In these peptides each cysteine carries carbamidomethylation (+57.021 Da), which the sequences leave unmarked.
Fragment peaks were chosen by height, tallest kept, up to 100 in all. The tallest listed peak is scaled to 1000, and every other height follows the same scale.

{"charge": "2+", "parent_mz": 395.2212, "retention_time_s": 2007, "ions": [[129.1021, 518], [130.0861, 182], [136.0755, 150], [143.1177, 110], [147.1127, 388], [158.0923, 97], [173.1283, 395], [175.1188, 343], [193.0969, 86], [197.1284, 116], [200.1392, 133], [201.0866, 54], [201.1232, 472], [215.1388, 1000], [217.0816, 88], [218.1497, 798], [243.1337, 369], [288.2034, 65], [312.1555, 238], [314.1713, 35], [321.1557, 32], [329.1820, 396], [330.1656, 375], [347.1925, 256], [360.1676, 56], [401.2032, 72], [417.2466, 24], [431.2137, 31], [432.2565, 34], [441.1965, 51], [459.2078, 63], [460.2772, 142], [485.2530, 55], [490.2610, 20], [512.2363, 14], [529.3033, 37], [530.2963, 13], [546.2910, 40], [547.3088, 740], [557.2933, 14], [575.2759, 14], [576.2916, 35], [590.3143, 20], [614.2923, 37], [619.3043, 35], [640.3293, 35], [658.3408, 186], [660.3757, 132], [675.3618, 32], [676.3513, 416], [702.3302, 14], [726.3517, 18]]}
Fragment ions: 147.1127 is y1 +K, 218.1497 is y2 +A, 347.1925 is y3 +E, 460.2772 is y4 +L, 547.3088 is y5 +S, 676.3513 is y6 +E, 243.1337 is b2 +LE, 330.1656 is b3 +S, 129.1021 is y1-18, 130.0861 is y1-17, 200.1392 is y2-18, 201.1232 is y2-17, 329.1820 is y3-18, 529.3033 is y5-18, 658.3408 is y6-18, 312.1555 is b3-18, 215.1388 is a2, 201.0866 is int EA, 217.0816 is int ES, 314.1713 is int LEA, 401.2032 is int SLEA, 459.2078 is int ESLE
Plausible peptides:
1. LESLEAK [99%]
Modified residues: none
Chemical formula: C34H60N8O13
Calculated monoisotopic mass: 788.4280 Da
Share of listed intensity explained: 77%
Bond coverage: 6 of 6
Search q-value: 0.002
Precursor neutral mass: 788.428 Da
Order not fixed by the main ion series: none

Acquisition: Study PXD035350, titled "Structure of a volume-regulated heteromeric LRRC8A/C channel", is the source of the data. Species in the dataset: Homo sapiens and Mus musculus. Protein cleavage by trypsin. Instrument used: Orbitrap Exploris 480.